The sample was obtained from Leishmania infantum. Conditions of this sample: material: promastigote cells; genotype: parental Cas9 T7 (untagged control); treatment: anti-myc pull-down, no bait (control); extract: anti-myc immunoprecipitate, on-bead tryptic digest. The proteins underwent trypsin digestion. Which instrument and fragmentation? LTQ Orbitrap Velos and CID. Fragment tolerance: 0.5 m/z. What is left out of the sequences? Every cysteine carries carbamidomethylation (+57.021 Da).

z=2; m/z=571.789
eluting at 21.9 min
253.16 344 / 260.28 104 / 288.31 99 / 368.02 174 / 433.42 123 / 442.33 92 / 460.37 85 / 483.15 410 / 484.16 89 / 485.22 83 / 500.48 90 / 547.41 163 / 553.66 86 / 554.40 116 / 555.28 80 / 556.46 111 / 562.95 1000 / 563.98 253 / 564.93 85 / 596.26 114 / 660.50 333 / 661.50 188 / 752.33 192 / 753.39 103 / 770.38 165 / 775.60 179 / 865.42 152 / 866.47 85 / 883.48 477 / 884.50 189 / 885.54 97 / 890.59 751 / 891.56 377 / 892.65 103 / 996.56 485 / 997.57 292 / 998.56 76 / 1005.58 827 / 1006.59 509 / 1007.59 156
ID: HDDDISSLLK (prob. 99%)
Formula: C48H79N13O19 | Explained intensity: 82% | Measured neutral mass: 1141.563 Da | Residues whose order the peaks leave open: none
Interpreted peaks: precursor-H2O²⁺ (562.95), y9 (1005.58), y8 (890.59), y9 M+1 (1006.59), b9 (996.56), b8 (883.48), b4 (483.15), y8 M+1 (891.56), b2 (253.16), y6 (660.50), b9 M+1 (997.57), b7-H2O (752.33), b8 M+1 (884.50), y6 M+1 (661.50), y7 (775.60), b7 (770.38), y5 (547.41), b8-H2O (865.42), b5 (596.26), y2 (260.28), b7-H2O M+1 (753.39), y4-H2O or b8²⁺ (442.33), b4 M+1 (484.16), y4 (460.37), b8-H2O M+1 (866.47)